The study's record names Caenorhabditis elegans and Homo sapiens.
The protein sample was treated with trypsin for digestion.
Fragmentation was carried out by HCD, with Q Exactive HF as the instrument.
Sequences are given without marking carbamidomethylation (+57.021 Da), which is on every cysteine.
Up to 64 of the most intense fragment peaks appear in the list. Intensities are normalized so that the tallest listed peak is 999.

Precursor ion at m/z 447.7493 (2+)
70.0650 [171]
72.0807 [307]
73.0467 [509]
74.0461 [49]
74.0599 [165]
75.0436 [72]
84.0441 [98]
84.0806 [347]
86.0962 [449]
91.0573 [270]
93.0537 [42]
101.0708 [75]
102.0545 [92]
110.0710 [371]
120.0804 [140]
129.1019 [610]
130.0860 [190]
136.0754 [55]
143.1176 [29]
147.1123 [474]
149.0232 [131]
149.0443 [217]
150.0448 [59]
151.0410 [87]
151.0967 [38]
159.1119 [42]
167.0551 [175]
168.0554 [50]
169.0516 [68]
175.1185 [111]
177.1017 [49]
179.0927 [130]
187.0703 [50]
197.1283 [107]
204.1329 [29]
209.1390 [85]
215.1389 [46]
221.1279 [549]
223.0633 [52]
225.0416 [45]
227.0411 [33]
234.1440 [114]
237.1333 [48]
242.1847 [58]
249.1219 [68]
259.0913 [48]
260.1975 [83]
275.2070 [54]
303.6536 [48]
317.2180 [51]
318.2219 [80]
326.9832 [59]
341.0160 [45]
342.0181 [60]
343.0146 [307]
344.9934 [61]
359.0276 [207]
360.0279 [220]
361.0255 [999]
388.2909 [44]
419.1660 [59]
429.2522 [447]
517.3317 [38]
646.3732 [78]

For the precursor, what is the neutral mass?
893.484 Da, which is the difference m/z − 1.00728 multiplied by 2.

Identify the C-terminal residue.
Lysine, i.e. K.

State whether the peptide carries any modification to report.
No modifications to list.

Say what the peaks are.
y1: 147.1123
y2: 275.2070
y3: 388.2909
y4: 517.3317
y5: 646.3732
b2: 249.1219
y1-H2O: 129.1019
y1-NH3: 130.0860
a1: 74.0599
a2: 221.1279
imm E-H2O: 84.0441
imm K-NH3: 84.0806
imm L/I: 86.0962
imm E: 102.0545
imm F: 120.0804

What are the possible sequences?
TFEELKK - 90%; alternatively FTEELKK - 5%
More than one sequence is compatible with the scan.

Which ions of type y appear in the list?
y1, y2, y3, y4 and y5.

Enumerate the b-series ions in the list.
b2.

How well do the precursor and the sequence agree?
That is an error of -2.0 ppm, since the calculated m/z is 447.7502.

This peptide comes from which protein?
Girdin homolog (grdn-1, F3Y5P4, Caenorhabditis elegans), residues 103 to 109 (other genes whose proteins hold it: 1).